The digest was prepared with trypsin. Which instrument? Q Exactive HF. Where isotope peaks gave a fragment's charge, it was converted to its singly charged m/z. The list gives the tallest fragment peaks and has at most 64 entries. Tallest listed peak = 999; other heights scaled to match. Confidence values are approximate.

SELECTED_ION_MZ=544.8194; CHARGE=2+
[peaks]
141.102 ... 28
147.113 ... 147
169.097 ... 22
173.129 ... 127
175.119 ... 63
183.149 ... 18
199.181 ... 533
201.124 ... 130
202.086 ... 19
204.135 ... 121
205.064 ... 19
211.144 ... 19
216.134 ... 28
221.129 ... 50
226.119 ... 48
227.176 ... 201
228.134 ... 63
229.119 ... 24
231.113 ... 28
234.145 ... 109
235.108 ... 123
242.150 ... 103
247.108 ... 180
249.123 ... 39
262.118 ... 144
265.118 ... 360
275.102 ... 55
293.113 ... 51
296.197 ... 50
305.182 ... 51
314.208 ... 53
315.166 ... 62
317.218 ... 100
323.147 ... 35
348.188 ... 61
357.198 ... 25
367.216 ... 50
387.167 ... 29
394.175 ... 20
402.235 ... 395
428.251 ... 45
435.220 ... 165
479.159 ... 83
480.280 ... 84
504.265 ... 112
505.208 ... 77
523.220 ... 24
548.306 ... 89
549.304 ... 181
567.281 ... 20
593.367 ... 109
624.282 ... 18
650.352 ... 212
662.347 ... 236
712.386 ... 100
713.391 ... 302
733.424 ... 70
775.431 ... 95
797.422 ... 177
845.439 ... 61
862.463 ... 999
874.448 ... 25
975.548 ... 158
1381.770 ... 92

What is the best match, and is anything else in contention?
LLSLNLSSNK (prob. 95%)

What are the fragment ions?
{"y1": 147.113, "a2": 199.181, "b2": 227.176, "b3-H2O": 296.197, "b3": 314.208, "int SLN": 315.166, "y3": 348.188, "int LSLN": 428.251, "y4": 435.220, "y5": 548.306, "y6": 662.347, "y7": 775.431, "y8-NH3": 845.439, "y8": 862.463, "y9": 975.548}